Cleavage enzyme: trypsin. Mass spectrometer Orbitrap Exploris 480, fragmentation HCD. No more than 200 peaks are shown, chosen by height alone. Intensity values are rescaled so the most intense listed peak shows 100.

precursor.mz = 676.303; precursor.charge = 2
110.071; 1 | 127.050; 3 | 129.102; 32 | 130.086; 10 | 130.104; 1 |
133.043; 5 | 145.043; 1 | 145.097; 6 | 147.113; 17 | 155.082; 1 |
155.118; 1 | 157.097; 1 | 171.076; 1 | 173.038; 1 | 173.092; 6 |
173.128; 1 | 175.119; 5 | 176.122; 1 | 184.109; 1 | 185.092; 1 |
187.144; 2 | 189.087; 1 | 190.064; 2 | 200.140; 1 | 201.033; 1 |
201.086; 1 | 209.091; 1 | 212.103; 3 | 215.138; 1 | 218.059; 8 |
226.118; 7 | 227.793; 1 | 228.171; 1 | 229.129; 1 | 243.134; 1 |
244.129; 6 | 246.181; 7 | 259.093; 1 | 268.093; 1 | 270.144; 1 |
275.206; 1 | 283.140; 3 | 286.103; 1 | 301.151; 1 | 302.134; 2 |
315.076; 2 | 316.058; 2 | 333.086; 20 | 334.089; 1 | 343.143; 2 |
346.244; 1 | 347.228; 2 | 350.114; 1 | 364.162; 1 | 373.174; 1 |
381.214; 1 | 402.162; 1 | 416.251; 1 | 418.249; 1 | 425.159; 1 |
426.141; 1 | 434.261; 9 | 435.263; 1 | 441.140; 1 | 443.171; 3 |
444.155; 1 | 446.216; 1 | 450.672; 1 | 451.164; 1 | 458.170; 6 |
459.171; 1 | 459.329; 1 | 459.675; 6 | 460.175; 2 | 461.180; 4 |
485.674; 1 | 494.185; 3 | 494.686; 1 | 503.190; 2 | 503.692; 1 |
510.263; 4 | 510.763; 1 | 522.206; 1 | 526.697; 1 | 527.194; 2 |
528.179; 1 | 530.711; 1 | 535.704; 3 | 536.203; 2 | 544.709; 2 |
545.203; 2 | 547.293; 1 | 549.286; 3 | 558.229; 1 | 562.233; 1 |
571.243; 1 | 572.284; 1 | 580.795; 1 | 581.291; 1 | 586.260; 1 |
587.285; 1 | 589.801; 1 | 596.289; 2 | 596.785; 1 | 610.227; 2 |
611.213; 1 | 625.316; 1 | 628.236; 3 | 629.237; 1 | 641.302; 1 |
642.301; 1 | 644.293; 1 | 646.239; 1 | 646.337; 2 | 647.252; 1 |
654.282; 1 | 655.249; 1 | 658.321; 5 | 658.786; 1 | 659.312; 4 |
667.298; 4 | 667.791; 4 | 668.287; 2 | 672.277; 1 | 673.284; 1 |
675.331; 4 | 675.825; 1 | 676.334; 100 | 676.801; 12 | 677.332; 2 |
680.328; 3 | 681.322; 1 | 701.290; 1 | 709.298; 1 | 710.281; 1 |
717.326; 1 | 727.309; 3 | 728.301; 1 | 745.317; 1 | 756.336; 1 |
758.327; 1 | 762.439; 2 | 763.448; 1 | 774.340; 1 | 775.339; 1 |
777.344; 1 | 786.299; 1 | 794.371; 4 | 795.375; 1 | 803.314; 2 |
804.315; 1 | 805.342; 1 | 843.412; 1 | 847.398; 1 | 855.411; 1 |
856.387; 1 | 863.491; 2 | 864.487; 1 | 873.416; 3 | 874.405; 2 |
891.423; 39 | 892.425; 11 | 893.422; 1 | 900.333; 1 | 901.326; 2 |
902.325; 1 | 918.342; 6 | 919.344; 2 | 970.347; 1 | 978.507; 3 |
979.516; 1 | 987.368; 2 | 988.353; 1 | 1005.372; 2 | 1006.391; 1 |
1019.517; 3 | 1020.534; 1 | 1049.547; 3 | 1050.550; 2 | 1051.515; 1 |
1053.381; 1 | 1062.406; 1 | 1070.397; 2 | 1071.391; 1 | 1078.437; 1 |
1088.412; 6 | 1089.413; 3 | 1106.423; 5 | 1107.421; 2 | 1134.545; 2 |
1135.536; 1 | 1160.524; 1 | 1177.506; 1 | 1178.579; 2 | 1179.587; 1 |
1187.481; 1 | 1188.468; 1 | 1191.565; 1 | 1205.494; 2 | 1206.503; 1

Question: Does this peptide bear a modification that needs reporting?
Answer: Yes; carbamidomethylation on C1.

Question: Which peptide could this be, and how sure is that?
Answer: C[Carbamidomethyl]GDKPNMDSTVK
Confidence: secure, 99%
Lower-ranked matches: nothing close

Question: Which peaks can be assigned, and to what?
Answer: y8 at 891.42 | y1-H2O at 129.10 | b3 at 333.09 | y1 at 147.11 | y8 M+1 at 892.43 | y1-NH3 at 130.09 | y4 at 434.26 | b2 at 218.06 | y2 at 246.18 | b8 at 918.34 | PNMD internal at 458.17 | b10-H2O at 1088.41 | DK internal at 244.13 | b8 2+ at 459.68 | b10 at 1106.42 | a1 at 133.04 | precursor-NH3 2+ at 667.79 | b4 at 461.18 | y9 2+ at 510.26 | y7 at 794.37 | precursor-H2O 2+ at 667.30 | y8-H2O at 873.42 | y9 at 1019.52 | b4-H2O at 443.17 | b9-H2O 2+ at 494.19 | y5 at 549.29 | y6 at 680.33 | b10-H2O M+1 at 1089.41 | PN internal at 212.10 | b9 at 1005.37 | b10-NH3 2+ at 545.20 | b9 2+ at 503.19 | b10 M+1 at 1107.42 | b7 at 803.31 | y3 at 347.23 | b10-H2O 2+ at 544.71 | b11 at 1205.49 | PNM internal at 343.14 | precursor-NH3 2+ M+1 at 668.29 | b8 M+1 at 919.34 | b3-H2O at 315.08 | b8 2+ M+1 at 460.18 | b9-H2O at 987.37 | y10 at 1134.55 | y8-NH3 at 874.41 | y11 2+ at 596.29 | a2 at 190.06 | b9-H2O 2+ M+1 at 494.69 | b3 M+1 at 334.09 | b6 at 672.28 | b4-NH3 at 444.16 | y4 M+1 at 435.26 | b11-H2O at 1187.48 | b6-NH3 at 655.25 | b9-NH3 at 988.35 | y1-H2O M+1 at 130.10 | y8 2+ at 446.22 | y2-H2O at 228.17 | GDK internal at 301.15 | b11 M+1 at 1206.50 | y9 2+ M+1 at 510.76 | b5 at 558.23 | b8-NH3 2+ at 451.16 | y7 M+1 at 795.38 | b7 M+1 at 804.32 | b11-NH3 at 1188.47 | b6 M+1 at 673.28 | b9 2+ M+1 at 503.69 | y4-H2O at 416.25 | y11 at 1191.57 | b8-H2O at 900.33 | ST-H2O internal at 171.08 | PNMD internal M+1 at 459.17 | b8-H2O 2+ at 450.67 | y7-NH3 at 777.34 | b7 2+ at 402.16 | PN-CO internal at 184.11 | y11-H2O 2+ at 587.29 | ST internal at 189.09 | y8 M+2 at 893.42

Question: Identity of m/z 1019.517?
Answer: The ion y9 accounts for m/z 1019.517: the last 9 residues (KPNMDSTVK), charge 1+.